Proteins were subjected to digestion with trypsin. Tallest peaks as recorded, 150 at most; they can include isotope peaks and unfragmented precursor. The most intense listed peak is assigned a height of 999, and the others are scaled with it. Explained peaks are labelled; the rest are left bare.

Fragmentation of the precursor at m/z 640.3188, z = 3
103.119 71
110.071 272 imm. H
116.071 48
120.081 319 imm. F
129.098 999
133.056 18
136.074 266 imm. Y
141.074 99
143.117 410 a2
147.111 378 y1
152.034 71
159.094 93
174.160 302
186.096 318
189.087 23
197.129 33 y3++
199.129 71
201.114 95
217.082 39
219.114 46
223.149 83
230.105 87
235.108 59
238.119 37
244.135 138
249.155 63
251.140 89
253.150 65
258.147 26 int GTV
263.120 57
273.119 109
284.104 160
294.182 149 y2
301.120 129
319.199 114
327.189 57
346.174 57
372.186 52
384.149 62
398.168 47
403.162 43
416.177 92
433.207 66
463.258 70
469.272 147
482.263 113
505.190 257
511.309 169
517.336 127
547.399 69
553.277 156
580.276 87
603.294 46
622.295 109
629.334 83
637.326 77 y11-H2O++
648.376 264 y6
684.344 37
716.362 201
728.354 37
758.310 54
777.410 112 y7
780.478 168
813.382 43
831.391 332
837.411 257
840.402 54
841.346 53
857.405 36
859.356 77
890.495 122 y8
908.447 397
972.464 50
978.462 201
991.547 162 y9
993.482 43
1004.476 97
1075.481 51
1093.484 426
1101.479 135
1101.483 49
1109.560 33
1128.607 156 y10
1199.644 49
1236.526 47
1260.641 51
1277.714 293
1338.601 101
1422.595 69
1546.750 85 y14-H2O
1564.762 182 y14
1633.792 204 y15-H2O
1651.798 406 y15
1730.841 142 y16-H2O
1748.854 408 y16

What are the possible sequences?
AVPSGESYHTIEPGTVFK
Estimated probability: 0.90

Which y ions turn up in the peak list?
y1, y2, y3, y6, y7, y8, y9, y10, y14, y15 and y16.

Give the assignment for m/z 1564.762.
You are looking at y14 at m/z 1564.762, which corresponds to the last 14 residues (GESYHTIEPGTVFK), charge 1+.

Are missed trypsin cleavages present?
No.